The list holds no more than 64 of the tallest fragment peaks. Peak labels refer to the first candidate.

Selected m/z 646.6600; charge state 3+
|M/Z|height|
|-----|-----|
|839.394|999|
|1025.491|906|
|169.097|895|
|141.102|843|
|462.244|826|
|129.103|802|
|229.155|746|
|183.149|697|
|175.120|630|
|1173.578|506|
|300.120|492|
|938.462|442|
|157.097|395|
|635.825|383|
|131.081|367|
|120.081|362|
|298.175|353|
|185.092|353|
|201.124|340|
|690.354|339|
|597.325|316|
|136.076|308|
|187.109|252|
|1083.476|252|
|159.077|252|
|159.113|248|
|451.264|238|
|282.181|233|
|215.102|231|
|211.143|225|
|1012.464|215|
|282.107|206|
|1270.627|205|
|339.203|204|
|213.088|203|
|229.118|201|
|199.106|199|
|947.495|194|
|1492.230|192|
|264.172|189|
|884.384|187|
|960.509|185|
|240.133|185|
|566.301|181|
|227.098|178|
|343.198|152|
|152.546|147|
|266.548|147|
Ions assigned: y1 = 175.120; y3 = 462.244; y5 = 690.354; y7 = 947.495; y9 = 1173.578; y10 = 1270.627; y10(2+) = 635.825; b2 = 169.097; b3 = 282.181; b3-H2O = 264.172; a2 = 141.102; internal-SPD-H2O = 282.107; internal-PLS = 298.175; internal-SPD = 300.120; internal-PEEKI = 597.325
Proposed sequence: APLSPDSPPEEKIDWTR, 99%
Chemical formula: C86H132N22O29
Calculated mass: 1936.9531 Da
Mass error: +2.6 ppm
Cleavages seen: 8 of 16
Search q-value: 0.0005
Observed mass: 1936.958 Da
Order not shown by the fragments: A1-P2, S4-S7, P9-E10, E11-K12, I13-D14, W15-T16

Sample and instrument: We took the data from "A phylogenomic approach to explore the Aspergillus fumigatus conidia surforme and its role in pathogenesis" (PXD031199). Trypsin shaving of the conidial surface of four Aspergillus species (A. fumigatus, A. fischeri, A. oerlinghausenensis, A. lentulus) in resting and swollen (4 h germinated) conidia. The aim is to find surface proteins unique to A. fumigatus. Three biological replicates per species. Trypsin shaving of 1e9 conidia for 5 min at 37 C, filtered, acidified, dried; nanoLC (C18, 90 min gradient) on Q Exactive HF, Top15 DDA, positive mode. Sample conditions: material: conidial surface peptides (trypsin shaving); medium: potato dextrose agar. For digestion, trypsin was used. Source instrument: Q Exactive HF.